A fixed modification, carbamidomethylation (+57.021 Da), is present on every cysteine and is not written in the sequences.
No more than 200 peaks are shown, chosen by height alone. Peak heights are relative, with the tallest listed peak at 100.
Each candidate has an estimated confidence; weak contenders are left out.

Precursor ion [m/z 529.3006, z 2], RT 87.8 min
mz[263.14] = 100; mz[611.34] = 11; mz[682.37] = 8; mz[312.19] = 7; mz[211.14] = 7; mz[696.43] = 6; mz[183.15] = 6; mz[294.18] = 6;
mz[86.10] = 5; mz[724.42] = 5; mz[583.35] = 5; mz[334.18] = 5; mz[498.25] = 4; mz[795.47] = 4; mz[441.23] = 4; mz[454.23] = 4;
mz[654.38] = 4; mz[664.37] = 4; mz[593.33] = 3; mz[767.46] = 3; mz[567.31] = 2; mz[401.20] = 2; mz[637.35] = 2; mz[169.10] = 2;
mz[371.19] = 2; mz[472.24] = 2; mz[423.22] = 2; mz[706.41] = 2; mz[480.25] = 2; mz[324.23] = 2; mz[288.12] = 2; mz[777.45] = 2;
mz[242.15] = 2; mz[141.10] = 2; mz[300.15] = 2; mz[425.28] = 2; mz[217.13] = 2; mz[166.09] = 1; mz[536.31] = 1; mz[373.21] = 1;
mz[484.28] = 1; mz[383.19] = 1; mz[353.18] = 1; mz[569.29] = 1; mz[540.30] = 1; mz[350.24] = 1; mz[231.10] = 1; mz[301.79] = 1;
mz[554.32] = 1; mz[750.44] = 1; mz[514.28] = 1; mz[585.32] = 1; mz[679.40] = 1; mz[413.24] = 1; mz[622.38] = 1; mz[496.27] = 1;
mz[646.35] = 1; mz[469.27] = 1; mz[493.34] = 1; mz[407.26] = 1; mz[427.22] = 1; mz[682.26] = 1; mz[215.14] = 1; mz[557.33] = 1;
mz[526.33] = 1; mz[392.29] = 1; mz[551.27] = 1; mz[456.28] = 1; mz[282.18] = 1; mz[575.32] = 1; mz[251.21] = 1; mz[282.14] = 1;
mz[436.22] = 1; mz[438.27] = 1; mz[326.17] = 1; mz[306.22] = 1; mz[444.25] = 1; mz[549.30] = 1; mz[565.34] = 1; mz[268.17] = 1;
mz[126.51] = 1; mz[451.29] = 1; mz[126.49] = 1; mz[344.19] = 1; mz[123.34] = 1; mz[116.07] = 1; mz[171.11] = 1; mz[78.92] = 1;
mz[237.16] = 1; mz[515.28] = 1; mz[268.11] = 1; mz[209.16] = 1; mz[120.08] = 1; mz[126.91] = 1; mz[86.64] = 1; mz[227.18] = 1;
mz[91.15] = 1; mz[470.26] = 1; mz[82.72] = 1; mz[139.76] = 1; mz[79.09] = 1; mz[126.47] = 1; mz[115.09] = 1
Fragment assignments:
* 166.09 = y(1) +F
* 263.14 = y(2) +P
* 334.18 = y(3) +A
* 211.14 = b(2) +LP
* 324.23 = b(3) +I
* 425.28 = b(4) +T
* 554.32 = b(5) +E
* 611.34 = b(6) +G
* 724.42 = b(7) +L
* 795.47 = b(8) +A
* 306.22 = b(3)-H2O
* 407.26 = b(4)-H2O
* 536.31 = b(5)-H2O
* 593.33 = b(6)-H2O
* 706.41 = b(7)-H2O
* 777.45 = b(8)-H2O
* 183.15 = a(2)
* 583.35 = a(6)
* 696.43 = a(7)
* 767.46 = a(8)
* 141.10 = internal AP-CO
* 169.10 = internal AP
* 171.11 = internal GL
* 215.14 = internal IT
* 231.10 = internal TE
* 242.15 = internal GLA
* 282.14 = internal EGL-H2O
* 282.18 = internal LAP
* 288.12 = internal TEG
* 294.18 = internal PIT-H2O
* 300.15 = internal EGL
* 312.19 = internal PIT
* 371.19 = internal EGLA
* 401.20 = internal ITEG
* 441.23 = internal PITE
* 498.25 = internal PITEG
* 86.10 = immonium L/I
* 120.08 = immonium F
First choice: LPITEGLAPF
Match confidence: 99%
Runners-up: none
PTMs: none
Precursor mass error: +1.0 ppm
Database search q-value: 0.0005
Protein match: Dipeptidyl-peptidase V (SMACR_04565, A0A8S9A5Q7)
Position in protein: 676-685
Observed mass: 1056.587 Da
Cleavage: one end was not made by the enzyme
Residues whose order the peaks leave open: L1-P2

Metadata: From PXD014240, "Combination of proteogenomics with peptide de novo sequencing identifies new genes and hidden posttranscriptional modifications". In terms of species, the sample is from Sordaria macrospora. Conditions of this sample: strain: R19027 (wild type); genotype: wild type; genome: PRJNA391581; material: mycelium; time: 7 days; medium: BMM liquid medium; method: trypsin digestion, pH 8. The digesting enzyme was trypsin.